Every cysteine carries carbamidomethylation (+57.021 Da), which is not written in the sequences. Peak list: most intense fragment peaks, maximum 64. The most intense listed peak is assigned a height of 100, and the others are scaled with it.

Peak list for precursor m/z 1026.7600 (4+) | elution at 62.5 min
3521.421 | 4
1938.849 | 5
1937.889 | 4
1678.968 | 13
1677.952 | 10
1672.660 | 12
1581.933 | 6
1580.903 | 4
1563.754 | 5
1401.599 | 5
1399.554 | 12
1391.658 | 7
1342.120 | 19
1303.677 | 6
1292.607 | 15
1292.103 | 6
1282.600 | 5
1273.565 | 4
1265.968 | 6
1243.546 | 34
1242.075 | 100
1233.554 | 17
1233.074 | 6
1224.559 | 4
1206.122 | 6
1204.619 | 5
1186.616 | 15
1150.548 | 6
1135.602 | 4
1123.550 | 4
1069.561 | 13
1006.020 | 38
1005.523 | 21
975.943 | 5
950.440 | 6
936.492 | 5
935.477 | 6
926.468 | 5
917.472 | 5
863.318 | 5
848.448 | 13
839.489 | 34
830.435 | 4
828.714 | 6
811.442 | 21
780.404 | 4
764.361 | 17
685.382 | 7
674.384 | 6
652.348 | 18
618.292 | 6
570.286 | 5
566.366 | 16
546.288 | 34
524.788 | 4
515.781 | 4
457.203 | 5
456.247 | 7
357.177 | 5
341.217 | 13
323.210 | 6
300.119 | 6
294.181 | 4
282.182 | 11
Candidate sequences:
#1 VLQSSGLYSLSSVVTVPSSNFGTQTYTCNVDHKPSNTK selected as M+1 - good
Molecular formula: C177H280N48O62S
Calculated monoisotopic mass: 4101.9953 Da
Matched intensity: 42%
Bonds covered: 14 of 37
Protein's organism: Homo sapiens
Precursor neutral mass: 4103.011 Da (M+1 peak)
Order not fixed by the main ion series: V1-Q3, S4-L7, L10-S11, S12-V13, T15-V16, P17-F21, G22-C28, N29-V30, P34-K38
Matched peaks: 323.210: b3-H2O; 341.217: b3; 546.288: y5; 570.286: y10 2+; 674.384: y6; 685.382: b7; 811.442: y7; 830.435: b8-H2O; 848.448: b8; 917.472: b9-H2O; 926.468: y8; 935.477: b9; 975.943: y17 2+; 1135.602: b11; 1204.619: b12-H2O; 1233.074: y22-H2O 2+; 1233.554: y22-NH3 2+; 1242.075: y22 2+; 1282.600: y11-NH3; 1303.677: b13-H2O; 1342.120: y24 2+; 1391.658: y25 2+

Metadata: The biological material was derived from Homo sapiens. How were the ions fragmented? By HCD.